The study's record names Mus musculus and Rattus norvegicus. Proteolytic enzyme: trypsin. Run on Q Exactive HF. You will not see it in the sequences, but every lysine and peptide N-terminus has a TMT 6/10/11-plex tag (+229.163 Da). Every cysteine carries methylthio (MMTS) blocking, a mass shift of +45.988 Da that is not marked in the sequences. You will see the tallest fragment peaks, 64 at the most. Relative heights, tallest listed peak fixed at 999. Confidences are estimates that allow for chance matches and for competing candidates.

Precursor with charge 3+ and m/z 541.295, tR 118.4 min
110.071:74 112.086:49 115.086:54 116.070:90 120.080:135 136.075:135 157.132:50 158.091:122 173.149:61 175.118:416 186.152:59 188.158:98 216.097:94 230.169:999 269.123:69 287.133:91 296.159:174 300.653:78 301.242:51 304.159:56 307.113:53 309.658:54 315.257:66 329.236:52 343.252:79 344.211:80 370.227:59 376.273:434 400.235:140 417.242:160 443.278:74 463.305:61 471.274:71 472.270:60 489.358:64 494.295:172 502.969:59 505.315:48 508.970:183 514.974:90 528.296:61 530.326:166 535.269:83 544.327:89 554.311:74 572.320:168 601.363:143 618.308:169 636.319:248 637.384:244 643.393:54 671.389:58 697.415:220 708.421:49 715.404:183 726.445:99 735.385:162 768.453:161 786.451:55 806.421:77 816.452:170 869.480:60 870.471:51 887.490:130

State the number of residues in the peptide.
Peptide length = 13 residues.

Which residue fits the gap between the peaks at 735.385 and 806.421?
Gap of 71.036 observed, consistent with residue mass 71.037 for alanine (A).

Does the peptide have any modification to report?
Yes, report oxidation on M1.

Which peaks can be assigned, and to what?
112.086 R-NH3 immonium | 158.091 y1-NH3 | 175.118 y1 | 230.169 intact tag | 287.133 y2-NH3 | 304.159 y2 | 370.227 b2-CH4SO | 417.242 y3 | 471.274 b3-CH4SO | 530.326 y4 | 535.269 b3 | 572.320 b4-CH4SO | 601.363 y5 | 618.308 b4-H2O | 636.319 b4 | 671.389 b5-CH4SO | 715.404 y6 | 735.385 b5 | 806.421 b6 | 816.452 y7 | 869.480 y8-H2O | 887.490 y8

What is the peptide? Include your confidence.
M[Oxidation]GTTVATNALLER
Match confidence: near certain, 99%
Runners-up: n/a

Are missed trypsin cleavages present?
None.

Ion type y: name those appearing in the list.
y1, y2, y3, y4, y5, y6, y7 and y8.

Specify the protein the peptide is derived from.
5-oxoprolinase (Oplah, Q8K010, Mus musculus), residues 79 to 91; it is shared, with other genes numbering 1.

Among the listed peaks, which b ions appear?
b3, b4, b5 and b6.